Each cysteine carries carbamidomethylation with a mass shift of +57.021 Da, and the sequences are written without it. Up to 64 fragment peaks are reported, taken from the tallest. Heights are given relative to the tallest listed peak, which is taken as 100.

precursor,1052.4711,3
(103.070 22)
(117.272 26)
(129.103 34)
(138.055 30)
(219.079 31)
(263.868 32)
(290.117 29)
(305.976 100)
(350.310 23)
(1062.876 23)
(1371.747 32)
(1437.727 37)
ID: SMAMSEDFVM[+15.9949]EMGKQPIIFENPMYSAR
Conf.: 0.25
Also possible: SMAMSEDFVMEM[+15.9949]GKQPIIFENPMYSAR (confidence 0.20); SMAM[+15.9949]SEDFVMEMGKQPIIFENPMYSAR (confidence 0.15)
Localization is not certain.
Precursor neutral mass: 3154.391 Da
Annotated peaks (best match):
- 219.079: b2
- 290.117: b3
- 1437.727: y12

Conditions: This sample is of Homo sapiens origin. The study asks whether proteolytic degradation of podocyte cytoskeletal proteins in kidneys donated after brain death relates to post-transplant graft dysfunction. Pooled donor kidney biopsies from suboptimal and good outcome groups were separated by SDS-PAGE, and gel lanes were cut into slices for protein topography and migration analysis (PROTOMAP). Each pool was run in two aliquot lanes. Conditions of this sample: run type: fraction series; material: kidney cortex biopsy, pooled; fraction: gel slice 01. Protease: trypsin. The instrument used was Q Exactive HF.